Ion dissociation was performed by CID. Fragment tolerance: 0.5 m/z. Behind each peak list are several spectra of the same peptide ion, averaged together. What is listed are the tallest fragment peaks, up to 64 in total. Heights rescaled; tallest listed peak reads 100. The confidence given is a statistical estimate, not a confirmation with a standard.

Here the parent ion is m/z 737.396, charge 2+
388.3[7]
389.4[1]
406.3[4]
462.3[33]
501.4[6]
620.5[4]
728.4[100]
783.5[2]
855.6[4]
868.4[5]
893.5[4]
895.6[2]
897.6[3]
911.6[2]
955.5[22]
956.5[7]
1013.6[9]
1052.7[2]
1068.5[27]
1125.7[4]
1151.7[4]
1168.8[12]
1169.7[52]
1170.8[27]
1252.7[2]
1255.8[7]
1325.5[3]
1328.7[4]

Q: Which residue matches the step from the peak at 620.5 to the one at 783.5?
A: Subtraction gives 163.0, which matches the residue mass of tyrosine (Y) (163.1).

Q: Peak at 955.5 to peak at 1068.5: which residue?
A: Peak-to-peak difference 113.0; matches leucine or isoleucine (L/I), residue mass 113.1.

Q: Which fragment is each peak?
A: 462.3: y4, 955.5: y8, 1068.5: y9 +I, 406.3: b1 +[iTRAQ8plex]-T, 620.5: b3 +IT, 783.5: b4 +Y, 897.6: b5 +N, 1125.7: b7 +DL, 501.4: b2-H2O, 728.4: precursor-H2O++, 956.5: y8 isotope

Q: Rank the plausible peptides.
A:
#1 [iTRAQ8plex]-TITYNDLSSR - 0.99

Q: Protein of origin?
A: Phospho-2-dehydro-3-deoxyheptonate aldolase 2, chloroplastic (DHS2, Q00218), residues 457 to 466.

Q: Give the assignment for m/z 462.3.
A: That peak, m/z 462.3, is y4: the last 4 residues (LSSR), charge 1+.

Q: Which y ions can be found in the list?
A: y4, y8 and y9.

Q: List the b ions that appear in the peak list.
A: b1, b3, b4, b5 and b7.